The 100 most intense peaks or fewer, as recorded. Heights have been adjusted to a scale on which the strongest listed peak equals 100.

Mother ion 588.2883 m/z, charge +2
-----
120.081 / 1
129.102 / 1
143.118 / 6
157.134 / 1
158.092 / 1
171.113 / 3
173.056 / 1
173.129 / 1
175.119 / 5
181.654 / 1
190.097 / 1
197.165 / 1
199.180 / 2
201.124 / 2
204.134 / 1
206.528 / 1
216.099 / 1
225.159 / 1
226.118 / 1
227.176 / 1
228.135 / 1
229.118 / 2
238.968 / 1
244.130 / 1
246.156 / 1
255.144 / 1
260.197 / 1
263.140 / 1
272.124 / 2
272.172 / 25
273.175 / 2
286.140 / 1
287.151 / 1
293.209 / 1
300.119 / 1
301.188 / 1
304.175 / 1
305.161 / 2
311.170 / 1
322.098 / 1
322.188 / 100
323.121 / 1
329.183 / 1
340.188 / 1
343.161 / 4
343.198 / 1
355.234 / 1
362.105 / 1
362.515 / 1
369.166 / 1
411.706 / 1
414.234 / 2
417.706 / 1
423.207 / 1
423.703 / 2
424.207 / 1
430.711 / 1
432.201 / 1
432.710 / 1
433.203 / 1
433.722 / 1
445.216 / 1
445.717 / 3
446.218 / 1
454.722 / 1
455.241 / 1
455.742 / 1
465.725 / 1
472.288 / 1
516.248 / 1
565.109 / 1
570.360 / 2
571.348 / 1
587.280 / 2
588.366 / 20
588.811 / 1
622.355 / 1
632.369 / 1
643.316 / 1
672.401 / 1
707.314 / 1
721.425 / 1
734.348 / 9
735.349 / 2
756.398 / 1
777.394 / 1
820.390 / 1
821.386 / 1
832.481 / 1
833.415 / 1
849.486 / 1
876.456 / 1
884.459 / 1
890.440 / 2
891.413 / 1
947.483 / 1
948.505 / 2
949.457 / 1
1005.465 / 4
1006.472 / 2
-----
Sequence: AVDGVFAEDPR
P(correct): 0.99
Lower-ranked matches: none in contention
PTMs: none
Calculated mass: 1174.5619 Da
Precursor error: +0.2 ppm
Protein: Uridylate kinase (pyrH, P9WHK5)
Residues: 186-196
Precursor neutral mass: 1174.562 Da
Order not fixed by the main ion series: A1-V2, F6-D9
Identified fragments: imm(F) 120.081, a2 143.118, y1-NH3 158.092, b2 171.113, y1 175.119, y2-NH3 255.144, internal VDG 272.124, y2 272.172, y2 iso1 273.175, b3 286.140, b4 343.161, y6 734.348, y6 iso1 735.349, y7 833.415, y8 890.440, y9 1005.465, y9 iso1 1006.472

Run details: Sample source (organism): Mycobacterium tuberculosis H37Rv. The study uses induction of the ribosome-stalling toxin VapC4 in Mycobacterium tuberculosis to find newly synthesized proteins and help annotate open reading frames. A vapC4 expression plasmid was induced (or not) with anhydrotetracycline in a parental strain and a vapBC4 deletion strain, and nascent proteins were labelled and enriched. Cleaved with trypsin. Data acquired on Orbitrap Eclipse.